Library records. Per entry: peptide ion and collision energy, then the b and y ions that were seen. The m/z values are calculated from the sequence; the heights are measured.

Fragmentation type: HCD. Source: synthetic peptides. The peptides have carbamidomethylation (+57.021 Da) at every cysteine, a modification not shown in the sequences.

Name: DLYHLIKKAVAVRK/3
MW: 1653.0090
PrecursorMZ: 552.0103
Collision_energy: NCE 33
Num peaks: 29
147.113 60 y_1
229.118 370 b_2
286.698 50 y_5^2+
303.214 30 y_2
322.216 120 y_6^2+
386.264 400 y_7^2+
392.182 30 b_3
402.282 120 y_3
450.311 200 y_8^2+
473.319 609 y_4
506.303 340 b_8^2+
506.853 90 y_9^2+
529.241 320 b_4
541.821 370 b_9^2+
563.395 460 y_10^2+
572.388 679 y_5
591.356 170 b_10^2+
626.874 30 b_11^2+
631.925 759 y_11^2+
642.325 380 b_5
643.425 999 y_6
713.456 689 y_12^2+
755.409 220 b_6
771.520 250 y_7
883.504 40 b_7
899.615 100 y_8
1011.599 20 b_8
1012.699 70 y_9
1125.783 40 y_10

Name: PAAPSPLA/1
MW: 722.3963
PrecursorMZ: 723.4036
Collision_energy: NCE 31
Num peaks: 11
169.097 100 b_2
203.139 30 y_2
240.134 290 b_3
300.192 999 y_3
337.187 120 b_4
387.224 150 y_4
424.219 260 b_5
484.277 699 y_5
521.272 40 b_6
555.314 210 y_6
634.356 100 b_7

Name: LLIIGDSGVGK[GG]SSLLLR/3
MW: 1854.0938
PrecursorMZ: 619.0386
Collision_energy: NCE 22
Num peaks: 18
175.119 20 y_1
227.175 370 b_2
288.203 10 y_2
340.259 160 b_3
401.287 20 y_3
453.344 50 b_4
494.301 30 y_8^2+
514.371 10 y_4
572.346 10 y_10^2+
601.403 20 y_5
615.862 30 y_11^2+
673.375 40 y_12^2+
688.435 50 y_6
701.886 519 y_13^2+
758.428 629 y_14^2+
814.970 999 y_15^2+
871.512 70 y_16^2+
987.595 30 y_8

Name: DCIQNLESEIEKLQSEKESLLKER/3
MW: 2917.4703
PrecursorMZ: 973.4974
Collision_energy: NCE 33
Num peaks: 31
175.119 190 y_1
276.065 999 b_2
304.162 50 y_2
389.149 200 b_3
432.257 90 y_3
501.801 40 y_8^2+
517.208 80 b_4
545.341 60 y_4
609.838 60 y_10^2+
631.250 70 b_5
658.425 30 y_5
673.867 40 y_11^2+
730.409 60 y_12^2+
744.334 70 b_6
745.457 120 y_6
794.457 150 y_13^2+
858.978 130 y_14^2+
874.499 140 y_7
915.520 140 y_15^2+
980.042 80 y_16^2+
1002.594 120 y_8
1023.557 370 y_17^2+
1088.079 460 y_18^2+
1131.637 70 y_9
1144.621 280 y_19^2+
1201.642 410 y_20^2+
1218.669 150 y_10
1265.672 190 y_21^2+
1322.214 70 y_22^2+
1346.727 90 y_11
1459.812 70 y_12

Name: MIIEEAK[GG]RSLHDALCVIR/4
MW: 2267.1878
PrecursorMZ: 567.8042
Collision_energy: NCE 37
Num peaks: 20
175.119 460 y_1
245.132 290 b_2
288.203 60 y_2
387.271 110 y_3
492.258 240 y_8^2+
547.302 390 y_4
551.639 60 y_13^3+
594.653 120 y_14^3+
637.667 290 y_15^3+
660.386 360 y_5
670.367 150 y_11^2+
675.362 659 y_16^3+
713.056 90 y_17^3+
731.423 679 y_6
791.436 200 y_12^2+
826.954 430 y_13^2+
846.450 569 y_7
891.476 619 y_14^2+
955.997 999 y_15^2+
1012.539 130 y_16^2+

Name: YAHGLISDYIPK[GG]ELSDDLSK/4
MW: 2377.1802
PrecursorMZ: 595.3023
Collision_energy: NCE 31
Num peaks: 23
147.113 20 y_1
234.145 30 y_2
347.229 30 y_3
372.167 10 b_3
429.211 30 b_8^2+
462.256 30 y_4
510.743 10 b_9^2+
542.272 70 b_5
574.793 10 y_9^2+
575.284 10 y_14^3+
577.283 30 y_5
623.320 999 y_10^2+
655.356 60 b_6
664.315 70 y_6
679.862 70 y_11^2+
742.388 10 b_7
777.399 20 y_7
857.415 120 b_8
906.441 30 y_8
1020.479 170 b_9
1133.563 20 b_10
1148.579 10 y_9
1245.632 40 y_10

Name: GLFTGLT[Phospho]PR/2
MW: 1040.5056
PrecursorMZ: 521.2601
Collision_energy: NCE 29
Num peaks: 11
171.113 270 b_2
175.119 100 y_1
272.172 999 y_2
318.181 140 b_3
419.229 80 b_4
436.207 130 y_7^2+
453.186 120 y_3
566.270 140 y_4
623.291 919 y_5
724.339 919 y_6
871.407 400 y_7